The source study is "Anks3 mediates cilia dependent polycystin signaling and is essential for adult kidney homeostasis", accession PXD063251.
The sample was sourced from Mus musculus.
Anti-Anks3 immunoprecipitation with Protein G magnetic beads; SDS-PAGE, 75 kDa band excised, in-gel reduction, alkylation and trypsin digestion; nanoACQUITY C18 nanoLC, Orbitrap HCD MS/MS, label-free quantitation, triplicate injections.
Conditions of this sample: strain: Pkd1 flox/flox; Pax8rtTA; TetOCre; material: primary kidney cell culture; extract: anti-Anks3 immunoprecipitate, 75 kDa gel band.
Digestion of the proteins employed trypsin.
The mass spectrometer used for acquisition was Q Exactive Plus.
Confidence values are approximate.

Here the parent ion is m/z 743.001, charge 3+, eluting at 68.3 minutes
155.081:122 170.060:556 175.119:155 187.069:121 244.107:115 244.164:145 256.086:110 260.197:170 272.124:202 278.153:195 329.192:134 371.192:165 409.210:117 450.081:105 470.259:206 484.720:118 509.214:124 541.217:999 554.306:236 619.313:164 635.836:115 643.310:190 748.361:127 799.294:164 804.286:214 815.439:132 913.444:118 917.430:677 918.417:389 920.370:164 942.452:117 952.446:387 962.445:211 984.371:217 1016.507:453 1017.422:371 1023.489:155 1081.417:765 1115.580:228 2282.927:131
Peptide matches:
1. VSGSATGTVSDLAPGQSGM(ox)DDMK: possible
Precursor neutral mass: 2225.981 Da
Assignments: 278.153 (y2) | 541.217 (y10^2+) | 643.310 (b8-H2O) | 799.294 (y7) | 920.370 (y9-CH4SO) | 962.445 (b11) | 984.371 (y9) | 1017.422 (y10-CH4SO) | 1081.417 (y10)
Looks chimeric with: AAEVVVYEAPQPGR, 2+, precursor 743.39. Ions: 175.119 (y1) | 272.124 (b3) | 329.192 (y3) | 371.192 (b4) | 470.259 (b5) | 554.306 (y5) | 1016.507 (y9) | 1115.580 (y10)